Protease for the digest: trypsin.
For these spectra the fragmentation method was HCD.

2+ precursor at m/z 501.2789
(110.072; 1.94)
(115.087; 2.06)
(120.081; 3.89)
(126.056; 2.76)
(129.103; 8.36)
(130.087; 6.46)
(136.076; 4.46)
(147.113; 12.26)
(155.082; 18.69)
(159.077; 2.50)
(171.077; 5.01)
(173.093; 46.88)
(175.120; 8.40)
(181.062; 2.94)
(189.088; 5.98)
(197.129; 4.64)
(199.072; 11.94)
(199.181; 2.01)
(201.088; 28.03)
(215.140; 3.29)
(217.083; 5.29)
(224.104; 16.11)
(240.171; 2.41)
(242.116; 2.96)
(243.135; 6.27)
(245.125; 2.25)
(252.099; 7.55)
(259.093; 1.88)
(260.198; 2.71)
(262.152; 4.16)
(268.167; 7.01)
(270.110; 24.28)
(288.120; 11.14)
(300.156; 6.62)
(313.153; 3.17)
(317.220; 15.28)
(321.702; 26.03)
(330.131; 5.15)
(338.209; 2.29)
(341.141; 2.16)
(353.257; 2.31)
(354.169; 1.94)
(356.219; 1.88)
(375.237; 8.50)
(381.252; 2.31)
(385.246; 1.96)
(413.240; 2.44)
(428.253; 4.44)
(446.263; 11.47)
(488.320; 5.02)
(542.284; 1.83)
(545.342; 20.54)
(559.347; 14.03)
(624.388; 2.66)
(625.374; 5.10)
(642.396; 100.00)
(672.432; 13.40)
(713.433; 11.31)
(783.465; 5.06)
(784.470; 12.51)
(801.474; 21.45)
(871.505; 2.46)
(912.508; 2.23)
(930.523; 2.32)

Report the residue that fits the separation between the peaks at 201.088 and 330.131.
The gap equals 129.043 and corresponds to glutamate (E), which has a residue mass of 129.043.

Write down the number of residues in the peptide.
9 residues in total.

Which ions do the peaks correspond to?
147.113 [y1 +K], 260.198 [y2 +L], 317.220 [y3 +G], 446.263 [y4 +E], 559.347 [y5 +L], 672.432 [y6 +L], 801.474 [y7 +E], 930.523 [y8 +E], 201.088 [b2 +AE], 330.131 [b3 +E], 129.103 [y1-H2O], 130.087 [y1-NH3], 428.253 [y4-H2O], 783.465 [y7-H2O], 912.508 [y8-H2O], 173.093 [a2], 300.156 [internal LEG], 338.209 [internal ELL-H2O], 356.219 [internal ELL], 413.240 [internal LLEG]

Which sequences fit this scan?
AEELLEGLK (secure, 98%)

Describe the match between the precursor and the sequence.
The calculated value is m/z 501.2793, and the resulting error is -0.8 ppm.